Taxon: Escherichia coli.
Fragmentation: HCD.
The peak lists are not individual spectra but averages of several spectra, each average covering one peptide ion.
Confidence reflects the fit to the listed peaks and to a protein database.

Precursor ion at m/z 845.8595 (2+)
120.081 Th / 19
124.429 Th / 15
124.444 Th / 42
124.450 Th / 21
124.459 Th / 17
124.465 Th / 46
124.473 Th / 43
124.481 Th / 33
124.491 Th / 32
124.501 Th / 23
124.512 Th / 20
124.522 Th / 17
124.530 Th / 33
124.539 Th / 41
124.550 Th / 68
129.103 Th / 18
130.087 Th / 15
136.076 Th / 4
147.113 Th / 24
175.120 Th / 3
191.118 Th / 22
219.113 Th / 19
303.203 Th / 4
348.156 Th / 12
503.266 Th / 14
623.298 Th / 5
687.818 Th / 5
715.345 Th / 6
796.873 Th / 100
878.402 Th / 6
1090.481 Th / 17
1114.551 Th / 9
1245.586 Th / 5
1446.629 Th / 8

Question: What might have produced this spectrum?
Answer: AFEMGWRPDMS[Phospho]GVK 99%

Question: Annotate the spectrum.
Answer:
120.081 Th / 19 [Imm-F]
124.429 Th / 15 [n/a]
124.444 Th / 42 [n/a]
124.450 Th / 21 [n/a]
124.459 Th / 17 [n/a]
124.465 Th / 46 [n/a]
124.473 Th / 43 [n/a]
124.481 Th / 33 [n/a]
124.491 Th / 32 [n/a]
124.501 Th / 23 [n/a]
124.512 Th / 20 [n/a]
124.522 Th / 17 [n/a]
124.530 Th / 33 [n/a]
124.539 Th / 41 [n/a]
124.550 Th / 68 [n/a]
129.103 Th / 18 [y1-H2O+]
130.087 Th / 15 [y1-NH3+]
136.076 Th / 4 [n/a]
147.113 Th / 24 [y1+]
175.120 Th / 3 [n/a]
191.118 Th / 22 [a2+]
219.113 Th / 19 [b2+]
303.203 Th / 4 [y3+]
348.156 Th / 12 [b3+]
503.266 Th / 14 [y5-H3PO4+]
623.298 Th / 5 [y11-H3PO4++]
687.818 Th / 5 [y12-H3PO4++]
715.345 Th / 6 [y7-H3PO4+]
796.873 Th / 100 [precursor-H3PO4++]
878.402 Th / 6 [b7+]
1090.481 Th / 17 [b9+]
1114.551 Th / 9 [y10-H3PO4+]
1245.586 Th / 5 [y11-H3PO4+]
1446.629 Th / 8 [b13-H3PO4+]

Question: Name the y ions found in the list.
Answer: y1 and y3.

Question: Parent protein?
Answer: Glutamate synthase [NADPH] small chain (gltD, P09832), residues 130 to 143.

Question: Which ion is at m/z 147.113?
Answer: That's y1+ at m/z 147.113, in other words the last residue (K), charge 1+.